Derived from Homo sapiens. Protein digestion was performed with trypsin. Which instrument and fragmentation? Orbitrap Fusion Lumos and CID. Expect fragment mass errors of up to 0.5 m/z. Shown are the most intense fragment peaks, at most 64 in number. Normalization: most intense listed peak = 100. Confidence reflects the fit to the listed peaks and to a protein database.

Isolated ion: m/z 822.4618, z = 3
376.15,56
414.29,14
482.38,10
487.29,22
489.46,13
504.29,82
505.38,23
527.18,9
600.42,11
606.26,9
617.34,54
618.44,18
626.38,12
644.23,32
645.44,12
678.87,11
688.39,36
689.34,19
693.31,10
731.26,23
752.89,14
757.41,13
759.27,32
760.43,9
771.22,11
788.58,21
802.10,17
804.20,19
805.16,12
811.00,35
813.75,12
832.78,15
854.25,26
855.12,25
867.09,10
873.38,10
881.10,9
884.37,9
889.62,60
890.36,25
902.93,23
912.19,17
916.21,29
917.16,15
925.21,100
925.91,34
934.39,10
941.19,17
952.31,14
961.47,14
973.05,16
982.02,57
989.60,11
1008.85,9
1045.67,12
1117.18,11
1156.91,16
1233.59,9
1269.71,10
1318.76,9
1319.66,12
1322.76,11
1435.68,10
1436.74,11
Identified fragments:
376.15,y1
504.29,y2
505.38,y2+i
527.18,b5-H2O
617.34,y3
618.44,y3+i
644.23,b6
688.39,y4
689.34,y4+i
731.26,b7
752.89,b14-H2O^2
759.27,y5
760.43,y5+i
889.62,b17^2
925.21,b18^2
961.47,y16^2
982.02,b19^2
1045.67,b20^2
1435.68,b13
1436.74,b13+i
Peptide candidates:
  NTSELVSSEVYLLSALAALQK[+229.1629] (secure)
Mods: a TMT 6/10/11-plex tag on K21 | Chemical formula: C107[13C]4H186N25[15N]O36 | Theoretical neutral mass: 2464.3628 Da | Precursor error: +0.3 ppm | Intensity explained: 50% | Backbone bonds with an ion: 9 of 20 | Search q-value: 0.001 | From protein: HEAT repeat-containing protein 1 (HEATR1, Q9H583) | Location: 1746-1766 | Protein's organism: Homo sapiens | Observed mass: 2464.364 Da